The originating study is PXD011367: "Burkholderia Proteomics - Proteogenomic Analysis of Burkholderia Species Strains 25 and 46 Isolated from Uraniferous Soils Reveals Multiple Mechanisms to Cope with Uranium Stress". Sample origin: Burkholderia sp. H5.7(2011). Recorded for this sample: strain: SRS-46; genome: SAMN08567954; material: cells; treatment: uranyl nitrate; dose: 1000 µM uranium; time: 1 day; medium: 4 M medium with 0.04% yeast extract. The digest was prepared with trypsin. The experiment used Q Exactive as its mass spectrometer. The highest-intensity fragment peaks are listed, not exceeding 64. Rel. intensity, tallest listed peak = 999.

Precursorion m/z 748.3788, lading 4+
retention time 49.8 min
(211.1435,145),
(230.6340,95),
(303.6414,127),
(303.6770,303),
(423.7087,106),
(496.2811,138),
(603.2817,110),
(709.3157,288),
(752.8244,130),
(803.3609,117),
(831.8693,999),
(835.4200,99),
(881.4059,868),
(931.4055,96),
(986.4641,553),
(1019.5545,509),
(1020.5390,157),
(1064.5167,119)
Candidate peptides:
- LALDLEAHGVPIVGTSPDMIDAAEDRER (0.90)
Mods: none
Molecular formula: C127H208N36O45S
Explained intensity: 79%
Backbone bonds with an ion: 9 of 27
Measured neutral mass: 2989.486 Da
Ion assignments: 230.6340 -> y3^2; 423.7087 -> y7^2; 603.2817 -> y10^2; 709.3157 -> y12^2; 803.3609 -> y14^2; 831.8693 -> y15^2; 881.4059 -> y16^2; 986.4641 -> y18^2; 1064.5167 -> y20^2; 1019.5545 -> b10; 211.1435 -> internal-PI